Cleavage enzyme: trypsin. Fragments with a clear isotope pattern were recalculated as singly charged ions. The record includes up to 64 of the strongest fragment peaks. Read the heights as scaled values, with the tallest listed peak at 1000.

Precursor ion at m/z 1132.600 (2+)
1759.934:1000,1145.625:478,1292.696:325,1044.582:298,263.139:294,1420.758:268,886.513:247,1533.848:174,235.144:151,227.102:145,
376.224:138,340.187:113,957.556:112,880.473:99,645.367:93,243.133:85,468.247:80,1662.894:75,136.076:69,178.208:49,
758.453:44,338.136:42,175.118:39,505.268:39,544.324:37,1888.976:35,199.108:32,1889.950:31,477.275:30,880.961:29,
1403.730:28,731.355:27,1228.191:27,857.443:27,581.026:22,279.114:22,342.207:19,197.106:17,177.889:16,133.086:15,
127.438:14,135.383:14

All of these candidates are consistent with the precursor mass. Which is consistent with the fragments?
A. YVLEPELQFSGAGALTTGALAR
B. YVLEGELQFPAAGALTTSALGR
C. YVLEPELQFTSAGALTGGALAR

Best fit: C

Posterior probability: 99%
Labelled peaks:
immonium Y: 136.076
y1+: 175.118
int. EP-CO: 199.108
int. EP: 227.102
a2+: 235.144
int. LE: 243.133
b2+: 263.139
int. LEP: 340.187
b3+: 376.224
int. PELQ: 468.247
a4+: 477.275
b4+: 505.268
y6+: 544.324
y7+: 645.367
b6+: 731.355
y8+: 758.453
y18++: 880.473
y10+: 886.513
y11+: 957.556
y12+: 1044.582
y13+: 1145.625
y14+: 1292.696
y15-NH3+: 1403.730
y15+: 1420.758
y16+: 1533.848
y17+: 1662.894
y18+: 1759.934
y19+: 1888.976